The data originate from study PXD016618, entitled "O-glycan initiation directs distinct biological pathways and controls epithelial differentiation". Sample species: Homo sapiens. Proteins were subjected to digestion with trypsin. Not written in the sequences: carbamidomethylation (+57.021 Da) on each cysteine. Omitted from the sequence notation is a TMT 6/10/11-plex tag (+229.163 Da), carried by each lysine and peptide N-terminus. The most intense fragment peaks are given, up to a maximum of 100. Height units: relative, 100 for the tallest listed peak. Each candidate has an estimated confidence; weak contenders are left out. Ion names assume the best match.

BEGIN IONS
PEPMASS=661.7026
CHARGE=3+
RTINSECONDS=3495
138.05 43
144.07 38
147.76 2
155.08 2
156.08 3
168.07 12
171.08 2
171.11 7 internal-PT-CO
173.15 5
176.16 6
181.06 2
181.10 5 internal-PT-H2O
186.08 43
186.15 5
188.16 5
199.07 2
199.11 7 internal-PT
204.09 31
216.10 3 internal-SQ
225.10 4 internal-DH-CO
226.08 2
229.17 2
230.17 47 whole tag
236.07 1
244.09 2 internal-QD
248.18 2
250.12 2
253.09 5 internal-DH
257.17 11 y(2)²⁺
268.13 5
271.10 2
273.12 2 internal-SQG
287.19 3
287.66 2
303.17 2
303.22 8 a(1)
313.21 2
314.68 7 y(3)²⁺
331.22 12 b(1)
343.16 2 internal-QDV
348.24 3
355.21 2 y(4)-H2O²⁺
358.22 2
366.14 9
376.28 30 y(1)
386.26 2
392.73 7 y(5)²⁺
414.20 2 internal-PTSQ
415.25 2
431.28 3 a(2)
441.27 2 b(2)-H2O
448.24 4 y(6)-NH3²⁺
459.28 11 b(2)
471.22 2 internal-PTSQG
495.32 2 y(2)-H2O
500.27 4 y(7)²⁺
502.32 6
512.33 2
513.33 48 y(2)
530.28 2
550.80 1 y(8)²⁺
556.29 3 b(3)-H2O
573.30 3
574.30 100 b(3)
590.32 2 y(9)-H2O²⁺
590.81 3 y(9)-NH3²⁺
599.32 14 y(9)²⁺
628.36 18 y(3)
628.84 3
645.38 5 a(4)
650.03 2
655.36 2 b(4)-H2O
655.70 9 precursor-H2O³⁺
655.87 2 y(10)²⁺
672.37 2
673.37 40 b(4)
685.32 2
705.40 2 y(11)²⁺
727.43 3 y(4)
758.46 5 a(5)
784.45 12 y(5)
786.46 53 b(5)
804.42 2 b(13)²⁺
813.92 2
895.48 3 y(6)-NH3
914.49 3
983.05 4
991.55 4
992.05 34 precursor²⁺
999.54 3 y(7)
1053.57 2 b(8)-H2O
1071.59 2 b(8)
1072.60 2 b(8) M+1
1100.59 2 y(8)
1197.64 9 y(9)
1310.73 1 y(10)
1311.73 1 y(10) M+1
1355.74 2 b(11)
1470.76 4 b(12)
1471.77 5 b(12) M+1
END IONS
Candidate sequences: {"TQDVLPTSQGVDHK": "99%"}
Mods: only the fixed ones | Elemental formula: C80[13C]8H145N21[15N]2O28 | Intensity explained: 68% | Cleavages seen: 13 of 13 | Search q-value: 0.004 | Protein: Roundabout homolog 1 (ROBO1, Q9Y6N7)